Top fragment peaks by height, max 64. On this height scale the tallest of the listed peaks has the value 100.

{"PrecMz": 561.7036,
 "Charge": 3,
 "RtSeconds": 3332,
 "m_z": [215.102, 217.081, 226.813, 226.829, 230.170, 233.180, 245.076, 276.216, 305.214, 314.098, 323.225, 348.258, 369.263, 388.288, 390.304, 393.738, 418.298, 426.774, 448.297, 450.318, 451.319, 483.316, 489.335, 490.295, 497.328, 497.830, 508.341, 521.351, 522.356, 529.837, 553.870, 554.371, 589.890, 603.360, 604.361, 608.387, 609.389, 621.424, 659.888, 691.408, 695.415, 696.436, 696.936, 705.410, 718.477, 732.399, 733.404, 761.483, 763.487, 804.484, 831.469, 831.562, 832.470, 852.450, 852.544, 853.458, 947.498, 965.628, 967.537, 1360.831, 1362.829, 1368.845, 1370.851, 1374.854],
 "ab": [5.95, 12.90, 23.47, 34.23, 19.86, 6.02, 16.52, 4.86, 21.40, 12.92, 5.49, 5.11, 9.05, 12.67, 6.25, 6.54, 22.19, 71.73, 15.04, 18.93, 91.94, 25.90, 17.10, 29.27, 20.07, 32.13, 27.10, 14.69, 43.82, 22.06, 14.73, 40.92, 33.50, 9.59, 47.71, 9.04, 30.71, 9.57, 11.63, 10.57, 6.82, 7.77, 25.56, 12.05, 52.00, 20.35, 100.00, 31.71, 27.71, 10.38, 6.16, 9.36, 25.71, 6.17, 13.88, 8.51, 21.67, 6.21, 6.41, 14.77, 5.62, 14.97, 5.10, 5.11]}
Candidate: [TMTpro]-K[TMTpro]DIPIGK[TMTpro] - good
PTMs: a TMTpro tag on the N-terminus, a TMTpro tag on K1 and a TMTpro tag on K7; Formula: C59[13C]21H138N12[15N]6O19; Share of listed intensity explained: 26%; Bonds covered: 6 of 6; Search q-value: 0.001; Neutral mass: 1682.089 Da; Order not fixed by the main ion series: none
Fragment ions: whole tag (305.214), b1++ (369.263), b2++ (426.774), y1 (451.319), b3++ (483.316), y2 (508.341), b6-NH3++ (608.387), y3 (621.424), y4 (718.477), y5 (831.562), b2 (852.544), b3 (965.628)
Probably mixed in: [TMTpro]-LADEVDESAK[TMTpro] (3+), giving b2 (489.335), y2 (522.356), b3 (604.361), y3 (609.389), b4 (733.404), b5 (832.470), y5 (853.458), b6 (947.498)

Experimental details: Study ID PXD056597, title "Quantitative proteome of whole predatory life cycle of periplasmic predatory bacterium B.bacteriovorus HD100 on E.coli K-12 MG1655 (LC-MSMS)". The sample was taken from Bdellovibrio bacteriovorus HD100. The sample: strain: HD100 and K-12 MG1655; material: cell pellet; genotype: wild type; medium: Ca/HEPES buffer. Digestion was done with trypsin. The data come from Orbitrap Fusion Lumos.